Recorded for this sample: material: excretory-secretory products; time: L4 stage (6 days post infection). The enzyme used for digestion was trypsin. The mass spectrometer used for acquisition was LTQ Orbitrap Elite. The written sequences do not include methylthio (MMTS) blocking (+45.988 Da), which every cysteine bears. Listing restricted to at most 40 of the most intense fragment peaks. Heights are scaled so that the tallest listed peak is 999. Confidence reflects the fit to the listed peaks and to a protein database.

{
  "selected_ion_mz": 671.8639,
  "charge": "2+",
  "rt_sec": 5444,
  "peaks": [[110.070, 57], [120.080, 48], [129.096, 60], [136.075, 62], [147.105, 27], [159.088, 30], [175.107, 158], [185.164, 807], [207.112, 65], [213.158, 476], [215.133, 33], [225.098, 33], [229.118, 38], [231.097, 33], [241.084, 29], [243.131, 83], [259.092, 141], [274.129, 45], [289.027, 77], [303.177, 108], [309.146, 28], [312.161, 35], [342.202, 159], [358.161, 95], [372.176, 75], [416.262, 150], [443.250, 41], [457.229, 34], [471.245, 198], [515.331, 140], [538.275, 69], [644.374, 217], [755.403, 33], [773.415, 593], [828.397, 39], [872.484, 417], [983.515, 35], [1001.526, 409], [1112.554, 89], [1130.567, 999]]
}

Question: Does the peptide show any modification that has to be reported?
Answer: No modification to report.

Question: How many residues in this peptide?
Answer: Number of residues: 11.

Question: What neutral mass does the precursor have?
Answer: 1341.713 Da; that is (m/z − 1.00728) times 2.

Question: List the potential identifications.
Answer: VIEEVEEVIQR
Assignment confidence: 0.99

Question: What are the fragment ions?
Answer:
y9 1130.567
a2 185.164
y6 773.415
b2 213.158
y7 872.484
y8 1001.526
y5 644.374
b4 471.245
b3 342.202
y3 416.262
int. EE 259.092
y4 515.331
y2 303.177
int. EEV 358.161
y9-H2O 1112.554
int. IEE 372.176
a4 443.250
b7 828.397
int. EV 229.118
y8-H2O 983.515
int. VEEV 457.229
int. EE-CO 231.097
y6-H2O 755.403
int. EE-H2O 241.084

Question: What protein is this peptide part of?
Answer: Immunoglobulin I-set domain protein (HPBE_LOCUS6283, A0A3P8B708), residues 1792 to 1802.

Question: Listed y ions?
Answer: y2, y3, y4, y5, y6, y7, y8 and y9.